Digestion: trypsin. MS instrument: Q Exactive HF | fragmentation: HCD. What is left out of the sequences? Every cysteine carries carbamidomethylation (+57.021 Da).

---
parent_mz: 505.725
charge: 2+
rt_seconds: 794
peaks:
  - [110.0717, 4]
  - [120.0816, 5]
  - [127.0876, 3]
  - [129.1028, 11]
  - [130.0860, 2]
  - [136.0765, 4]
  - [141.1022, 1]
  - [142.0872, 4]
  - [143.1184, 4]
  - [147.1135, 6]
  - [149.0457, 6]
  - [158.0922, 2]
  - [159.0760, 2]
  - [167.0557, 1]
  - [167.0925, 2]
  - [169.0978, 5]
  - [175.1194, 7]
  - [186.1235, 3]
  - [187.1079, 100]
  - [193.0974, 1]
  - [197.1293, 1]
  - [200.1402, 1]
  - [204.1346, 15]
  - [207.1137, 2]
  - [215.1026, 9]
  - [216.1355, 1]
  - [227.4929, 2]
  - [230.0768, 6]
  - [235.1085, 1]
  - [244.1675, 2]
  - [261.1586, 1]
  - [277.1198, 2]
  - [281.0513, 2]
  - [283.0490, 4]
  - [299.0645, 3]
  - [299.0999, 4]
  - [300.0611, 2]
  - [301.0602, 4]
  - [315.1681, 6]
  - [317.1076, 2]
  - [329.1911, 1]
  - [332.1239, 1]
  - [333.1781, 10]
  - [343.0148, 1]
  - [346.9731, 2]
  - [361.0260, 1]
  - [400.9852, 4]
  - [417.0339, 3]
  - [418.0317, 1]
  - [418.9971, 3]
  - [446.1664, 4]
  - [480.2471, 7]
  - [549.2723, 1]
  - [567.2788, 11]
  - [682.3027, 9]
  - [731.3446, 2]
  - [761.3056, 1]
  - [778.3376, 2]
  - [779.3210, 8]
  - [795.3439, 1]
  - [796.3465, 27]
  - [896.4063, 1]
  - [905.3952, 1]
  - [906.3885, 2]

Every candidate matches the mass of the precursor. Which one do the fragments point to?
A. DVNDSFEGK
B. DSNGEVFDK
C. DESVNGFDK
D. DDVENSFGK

Choice A (DVNDSFEGK).

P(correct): 99%
Ion assignments: y1 at 147.1135, y2 at 204.1346, y3 at 333.1781, y4 at 480.2471, y5 at 567.2788, y6 at 682.3027, y7 at 796.3465, b2 at 215.1026, y1-H2O at 129.1028, y1-NH3 at 130.0860, y2-H2O at 186.1235, y3-H2O at 315.1681, y5-H2O at 549.2723, y7-H2O at 778.3376, y7-NH3 at 779.3210, a2 at 187.1079, internal SF-CO at 207.1137, internal ND at 230.0768, internal SF at 235.1085, internal FE at 277.1198, internal NDS-H2O at 299.0999, internal NDS at 317.1076, imm(F) at 120.0816